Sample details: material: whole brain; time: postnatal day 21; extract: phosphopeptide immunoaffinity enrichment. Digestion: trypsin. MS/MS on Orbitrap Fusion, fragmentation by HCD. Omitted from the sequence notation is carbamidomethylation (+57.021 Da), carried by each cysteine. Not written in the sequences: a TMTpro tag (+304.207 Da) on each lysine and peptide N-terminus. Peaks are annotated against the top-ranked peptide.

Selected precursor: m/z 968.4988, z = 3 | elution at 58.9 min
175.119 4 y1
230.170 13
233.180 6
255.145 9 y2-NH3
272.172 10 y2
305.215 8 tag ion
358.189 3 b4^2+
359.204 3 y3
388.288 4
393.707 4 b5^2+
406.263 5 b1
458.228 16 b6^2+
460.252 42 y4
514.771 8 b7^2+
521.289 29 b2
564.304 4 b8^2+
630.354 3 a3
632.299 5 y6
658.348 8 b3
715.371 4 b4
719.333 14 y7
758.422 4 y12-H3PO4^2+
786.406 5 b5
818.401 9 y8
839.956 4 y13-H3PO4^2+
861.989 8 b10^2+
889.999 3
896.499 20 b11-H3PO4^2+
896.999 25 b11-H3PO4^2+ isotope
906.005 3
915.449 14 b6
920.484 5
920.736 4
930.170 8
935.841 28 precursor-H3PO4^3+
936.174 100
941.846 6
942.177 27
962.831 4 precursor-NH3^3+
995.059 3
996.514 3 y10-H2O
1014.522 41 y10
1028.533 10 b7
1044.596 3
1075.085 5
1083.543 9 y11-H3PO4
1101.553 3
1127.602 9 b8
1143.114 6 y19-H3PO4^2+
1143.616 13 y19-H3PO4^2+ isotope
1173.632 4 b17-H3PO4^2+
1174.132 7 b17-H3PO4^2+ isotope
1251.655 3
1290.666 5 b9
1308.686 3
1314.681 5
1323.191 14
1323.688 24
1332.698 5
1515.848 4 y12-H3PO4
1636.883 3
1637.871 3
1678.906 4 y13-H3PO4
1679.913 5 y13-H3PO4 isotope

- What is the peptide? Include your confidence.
  TDHGAEIVYKS[+79.9663]PVVSGDTSPR (prob. 99%)

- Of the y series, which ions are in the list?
  y1, y2, y3, y4, y6, y7, y8 and y10.

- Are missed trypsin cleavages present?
  Cleavage did not occur after K10; the total is 1.

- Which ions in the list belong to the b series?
  b1, b2, b3, b4, b5, b6, b7, b8, b9 and b10.

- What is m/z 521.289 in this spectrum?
  That peak, m/z 521.289, is b2: the first 2 residues (TD), charge 1+.